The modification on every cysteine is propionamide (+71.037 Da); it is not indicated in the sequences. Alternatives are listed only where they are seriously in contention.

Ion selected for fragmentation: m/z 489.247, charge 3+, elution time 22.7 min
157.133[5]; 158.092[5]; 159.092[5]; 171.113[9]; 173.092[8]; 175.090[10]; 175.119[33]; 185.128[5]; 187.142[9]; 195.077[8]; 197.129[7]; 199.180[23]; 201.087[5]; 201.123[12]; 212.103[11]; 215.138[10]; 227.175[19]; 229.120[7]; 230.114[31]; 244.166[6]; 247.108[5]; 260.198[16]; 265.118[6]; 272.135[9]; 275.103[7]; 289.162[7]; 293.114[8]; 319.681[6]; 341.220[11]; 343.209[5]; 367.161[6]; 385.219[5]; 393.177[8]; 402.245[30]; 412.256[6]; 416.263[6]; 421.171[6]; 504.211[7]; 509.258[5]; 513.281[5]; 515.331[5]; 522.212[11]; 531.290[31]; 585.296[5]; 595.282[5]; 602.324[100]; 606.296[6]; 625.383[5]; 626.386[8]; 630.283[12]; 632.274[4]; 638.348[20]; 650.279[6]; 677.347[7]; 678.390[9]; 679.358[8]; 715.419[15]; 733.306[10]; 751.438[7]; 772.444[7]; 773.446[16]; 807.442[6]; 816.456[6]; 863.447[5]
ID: TQYEQTLAELNR
Confidence: near certain
Other candidates: none found
Taxon: Mus musculus; Neutral mass: 1464.719 Da
Peak identities:
175.119	y1
289.162	y2
402.245	y3
531.290	y4
602.324	y5
715.419	y6
816.456	y7
230.114	b2
393.177	b3
650.279	b5
158.092	y1-NH3
272.135	y2-NH3
385.219	y3-NH3
513.281	y4-H2O
585.296	y5-NH3
212.103	b2-H2O
504.211	b4-H2O
632.274	b5-H2O
733.306	b6-H2O
157.133	LA-CO internal
173.092	AE-CO internal
185.128	LA internal
197.129	TL-H2O internal
201.087	AE internal
215.138	TL internal
265.118	YE-CO internal
275.103	YE-H2O internal
293.114	YE internal
421.171	QYE internal

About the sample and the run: The sample was prepared from Mus musculus. Sample details: strain: C2C12A2 myoblast subclone; material: small extracellular vesicles (exosomes) from culture supernatant; extract: ultracentrifugation exosome pellet, SDS-PAGE in-gel trypsin digest. Enzyme: trypsin. Fragmentation by HCD; spectra measured on Orbitrap Exploris 240.